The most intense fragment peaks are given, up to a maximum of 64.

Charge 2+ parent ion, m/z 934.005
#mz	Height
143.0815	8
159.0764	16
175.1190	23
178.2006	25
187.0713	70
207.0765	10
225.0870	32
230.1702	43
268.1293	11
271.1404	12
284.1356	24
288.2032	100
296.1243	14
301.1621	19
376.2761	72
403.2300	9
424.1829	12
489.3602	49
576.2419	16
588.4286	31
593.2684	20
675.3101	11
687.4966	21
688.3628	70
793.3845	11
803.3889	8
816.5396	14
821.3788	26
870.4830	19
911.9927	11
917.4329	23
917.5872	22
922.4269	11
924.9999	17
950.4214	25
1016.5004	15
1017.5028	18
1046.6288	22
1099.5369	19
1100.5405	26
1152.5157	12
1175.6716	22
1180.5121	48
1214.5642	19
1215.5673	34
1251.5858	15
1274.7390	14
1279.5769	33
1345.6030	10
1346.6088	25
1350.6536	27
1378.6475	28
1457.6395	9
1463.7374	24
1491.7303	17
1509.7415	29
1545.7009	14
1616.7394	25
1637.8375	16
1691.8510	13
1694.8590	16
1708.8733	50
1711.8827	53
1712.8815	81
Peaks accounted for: [(376.2761, "y1"), (489.3602, "y2"), (588.4286, "y3"), (687.4966, "y4"), (816.5396, "y5"), (917.5872, "y6"), (1046.6288, "y7"), (1175.6716, "y8"), (1274.7390, "y9"), (301.1621, "b3"), (593.2684, "b5"), (821.3788, "b7"), (950.4214, "b8"), (1180.5121, "b10"), (1279.5769, "b11"), (1378.6475, "b12"), (1491.7303, "b13"), (284.1356, "b3-NH3"), (576.2419, "b5-NH3"), (675.3101, "b6-NH3"), (793.3845, "a7"), (922.4269, "a8"), (1152.5157, "a10"), (1251.5858, "a11"), (1350.6536, "a12"), (1463.7374, "a13"), (924.9999, "prec-H2O++"), (230.1702, "cleaved tag")]
Top candidate: SGRYEVEETEVVIK[TMT6plex]
Assignment confidence: 0.99
PTMs: a TMT 6/10/11-plex tag on K14; Chemical formula: C79[13C]4H136N19[15N]O28; Theoretical neutral mass: 1865.9937 Da; Bond coverage: 10 of 13; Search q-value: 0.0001; From protein: Caldesmon 1 (Cald1, E9QA15); Residues: 157-170; Species: Mus musculus; Order not fixed by the main ion series: S1-R3, Y4-E5

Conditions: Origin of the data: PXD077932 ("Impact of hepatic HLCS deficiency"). Sampled organism(s): Mus musculus. Experimental condition: run type: fraction series; material: liver; genotype: Hlcs floxed; time: 24 h fasted; tmt mix: eGFP-injected control and iCre-injected Hlcs liver knockout; fraction: 5. Peptides were produced with trypsin as the protease. Acquired on Orbitrap Fusion Lumos with HCD.